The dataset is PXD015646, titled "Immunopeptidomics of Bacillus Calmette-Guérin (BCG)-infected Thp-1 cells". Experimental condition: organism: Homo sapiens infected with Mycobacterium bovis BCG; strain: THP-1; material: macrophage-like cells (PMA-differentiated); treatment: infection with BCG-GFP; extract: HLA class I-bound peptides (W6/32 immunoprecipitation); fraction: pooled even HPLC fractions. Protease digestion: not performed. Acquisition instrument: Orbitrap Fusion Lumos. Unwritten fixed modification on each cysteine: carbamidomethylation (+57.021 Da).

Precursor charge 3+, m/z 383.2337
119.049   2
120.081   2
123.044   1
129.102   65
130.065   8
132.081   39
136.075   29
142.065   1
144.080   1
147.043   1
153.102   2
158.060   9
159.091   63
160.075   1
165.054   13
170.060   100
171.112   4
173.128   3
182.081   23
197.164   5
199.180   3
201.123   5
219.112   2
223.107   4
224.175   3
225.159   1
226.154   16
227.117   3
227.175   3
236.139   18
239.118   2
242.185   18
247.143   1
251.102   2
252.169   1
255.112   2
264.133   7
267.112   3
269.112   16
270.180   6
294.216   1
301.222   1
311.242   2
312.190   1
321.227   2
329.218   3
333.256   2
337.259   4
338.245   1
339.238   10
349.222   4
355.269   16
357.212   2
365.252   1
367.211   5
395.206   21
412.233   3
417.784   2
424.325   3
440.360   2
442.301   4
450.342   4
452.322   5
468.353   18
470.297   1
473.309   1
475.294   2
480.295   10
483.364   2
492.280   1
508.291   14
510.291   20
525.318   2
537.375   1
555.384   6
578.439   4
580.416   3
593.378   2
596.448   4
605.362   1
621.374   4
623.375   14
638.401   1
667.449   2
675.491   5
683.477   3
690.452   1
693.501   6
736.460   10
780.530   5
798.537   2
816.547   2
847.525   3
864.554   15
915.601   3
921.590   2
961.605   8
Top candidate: WPKILKISY (very high)
Formula: C58H90N12O12 | Calculated mass: 1146.6801 Da | Error: -0.7 ppm | Bond coverage: 7 of 8 | Observed mass: 1146.679 Da
Fragment assignments: 136.075 [Y immonium], 159.091 [W immonium], 182.081 [y1], 251.102 [y2-H2O], 269.112 [y2], 312.190 [y5++], 329.218 [int KIS], 339.238 [int PKI], 355.269 [int KIL], 395.206 [b3-NH3], 412.233 [b3], 442.301 [int LKIS], 452.322 [int PKIL], 468.353 [int ILKI], 475.294 [b8-NH3++], 483.364 [int KILK], 492.280 [y4-H2O], 508.291 [b4-NH3], 510.291 [y4], 525.318 [b4], 580.416 [int PKILK], 605.362 [y5-H2O], 621.374 [b5-NH3], 623.375 [y5], 638.401 [b5], 693.501 [int PKILKI], 736.460 [y6], 847.525 [y7-NH3], 864.554 [y7], 961.605 [y8]